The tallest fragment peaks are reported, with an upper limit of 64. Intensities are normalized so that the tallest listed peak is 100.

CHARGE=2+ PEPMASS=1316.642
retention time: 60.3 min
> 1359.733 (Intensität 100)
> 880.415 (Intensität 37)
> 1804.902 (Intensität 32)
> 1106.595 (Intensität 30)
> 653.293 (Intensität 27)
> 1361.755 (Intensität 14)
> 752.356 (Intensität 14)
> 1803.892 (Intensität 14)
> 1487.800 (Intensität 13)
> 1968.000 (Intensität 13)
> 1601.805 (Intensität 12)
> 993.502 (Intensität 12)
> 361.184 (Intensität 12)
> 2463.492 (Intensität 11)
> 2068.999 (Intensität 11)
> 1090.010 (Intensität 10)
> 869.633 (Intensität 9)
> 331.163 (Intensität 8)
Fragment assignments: 331.163: b3; 361.184: y3; 653.293: y5; 752.356: y6; 880.415: y7; 993.502: y8; 1106.595: y9; 1359.733: y12; 1487.800: y13; 1601.805: y14; 1803.892: y16
First choice: TQTFSTYSDNQPGVLIQVYEGER
Confidence in the match: 99%
Chemical formula: C115H174N30O41
Monoisotopic mass: 2631.2453 Da
Share of listed intensity explained: 73%
Backbone bonds with an ion: 11 of 22
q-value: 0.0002
Taxon: Dictyostelium discoideum
Observed mass: 2631.269 Da
Order not fixed by the main ion series: T1-T3, F4-Y7, S8-D9, P12-V14, Y19-E20, G21-R23

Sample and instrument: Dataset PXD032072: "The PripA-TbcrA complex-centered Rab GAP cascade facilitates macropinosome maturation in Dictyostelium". Derived from Dictyostelium discoideum. Proteins were cut into peptides with trypsin. Fragmentation: HCD; instrument: Q Exactive.